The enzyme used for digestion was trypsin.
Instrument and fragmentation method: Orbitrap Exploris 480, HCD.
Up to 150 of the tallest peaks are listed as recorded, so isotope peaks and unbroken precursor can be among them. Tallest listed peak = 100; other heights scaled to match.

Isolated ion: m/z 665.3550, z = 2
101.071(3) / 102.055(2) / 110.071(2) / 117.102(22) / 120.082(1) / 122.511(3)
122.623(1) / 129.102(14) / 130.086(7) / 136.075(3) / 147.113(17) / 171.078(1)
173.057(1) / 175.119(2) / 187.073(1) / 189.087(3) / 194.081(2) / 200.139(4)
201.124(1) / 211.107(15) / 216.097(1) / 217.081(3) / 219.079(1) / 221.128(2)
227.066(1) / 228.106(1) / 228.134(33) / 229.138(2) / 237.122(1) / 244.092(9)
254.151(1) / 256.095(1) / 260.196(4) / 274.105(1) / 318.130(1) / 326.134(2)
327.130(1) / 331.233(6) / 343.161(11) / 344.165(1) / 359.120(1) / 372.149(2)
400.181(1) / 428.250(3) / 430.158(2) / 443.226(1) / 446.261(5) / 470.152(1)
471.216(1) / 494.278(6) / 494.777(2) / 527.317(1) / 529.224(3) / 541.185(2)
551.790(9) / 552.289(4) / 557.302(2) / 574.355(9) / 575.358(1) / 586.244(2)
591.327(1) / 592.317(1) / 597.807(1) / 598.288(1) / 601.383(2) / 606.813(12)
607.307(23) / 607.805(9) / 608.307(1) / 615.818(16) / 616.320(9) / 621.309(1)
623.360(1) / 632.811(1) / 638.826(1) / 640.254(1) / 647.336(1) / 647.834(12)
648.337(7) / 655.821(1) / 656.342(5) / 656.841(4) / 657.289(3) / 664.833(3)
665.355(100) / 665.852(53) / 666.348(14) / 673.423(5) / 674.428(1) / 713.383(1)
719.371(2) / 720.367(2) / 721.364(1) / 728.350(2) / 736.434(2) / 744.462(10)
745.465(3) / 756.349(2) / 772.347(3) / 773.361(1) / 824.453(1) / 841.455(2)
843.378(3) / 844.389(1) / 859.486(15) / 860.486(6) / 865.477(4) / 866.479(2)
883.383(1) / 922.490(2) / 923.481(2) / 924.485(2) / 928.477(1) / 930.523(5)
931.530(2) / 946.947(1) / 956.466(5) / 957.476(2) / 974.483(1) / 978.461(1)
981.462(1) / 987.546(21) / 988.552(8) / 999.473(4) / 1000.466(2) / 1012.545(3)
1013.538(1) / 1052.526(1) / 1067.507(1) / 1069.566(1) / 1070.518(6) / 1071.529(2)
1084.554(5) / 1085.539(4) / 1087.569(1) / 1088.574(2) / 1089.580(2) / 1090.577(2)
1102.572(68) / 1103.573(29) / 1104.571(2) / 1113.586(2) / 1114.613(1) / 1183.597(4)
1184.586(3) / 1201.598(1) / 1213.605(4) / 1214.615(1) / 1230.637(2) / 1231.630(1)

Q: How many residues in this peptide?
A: 13 amino acid residues.

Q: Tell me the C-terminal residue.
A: Residue: lysine (K).

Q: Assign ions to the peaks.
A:
m/z 101.071: imm. Q
m/z 129.102: y1-H2O
m/z 130.086: y1-NH3
m/z 147.113: y1
m/z 173.057: int DG
m/z 187.073: int AD
m/z 200.139: a2
m/z 211.107: b2-NH3
m/z 216.097: int QD-CO
m/z 228.134: b2
m/z 229.138: b2 M+1
m/z 244.092: int QD
m/z 260.196: y2
m/z 326.134: b3-NH3
m/z 331.233: y3
m/z 343.161: b3
m/z 344.165: b3 M+1
m/z 359.120: int DGAD
m/z 372.149: int QDGA
m/z 400.181: b4
m/z 428.250: y4-H2O
m/z 443.226: a5
m/z 446.261: y4
m/z 471.216: b5
m/z 494.278: y10++
m/z 494.777: y10++ M+1
m/z 551.790: y11++
m/z 552.289: y11++ M+1
m/z 574.355: y5
m/z 575.358: y5 M+1
m/z 586.244: b6
m/z 606.813: y12-H2O++
m/z 607.307: y12-NH3++
m/z 607.805: y12-NH3++ M+1
m/z 608.307: y12-NH3++ M+2
m/z 615.818: y12++
m/z 616.320: y12++ M+1
m/z 640.254: b7-NH3
m/z 656.342: p-H2O++
m/z 656.841: p-H2O++ M+1
m/z 657.289: b7
m/z 665.355: p++
m/z 665.852: p++ M+1
m/z 666.348: p++ M+2
m/z 673.423: y6
m/z 674.428: y6 M+1
m/z 744.462: y7
m/z 745.465: y7 M+1
m/z 756.349: b8
m/z 859.486: y8
m/z 860.486: y8 M+1
m/z 930.523: y9
m/z 931.530: y9 M+1
m/z 981.462: b10-H2O
m/z 987.546: y10
m/z 988.552: y10 M+1
m/z 999.473: b10
m/z 1070.518: b11
m/z 1071.529: b11 M+1
m/z 1084.554: y11-H2O
m/z 1085.539: y11-NH3
m/z 1102.572: y11
m/z 1103.573: y11 M+1
m/z 1104.571: y11 M+2
m/z 1183.597: b12
m/z 1213.605: y12-NH3
m/z 1214.615: y12-NH3 M+1
m/z 1230.637: y12
m/z 1231.630: y12 M+1

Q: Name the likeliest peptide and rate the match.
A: VQDGADAVKDALK
How sure: confident
Likely co-fragmented peptide: SETFEINAYKK (2+), giving b2 217.081, b3 318.130, y6 736.434, y7 865.477, y8 1012.545, y9 1113.586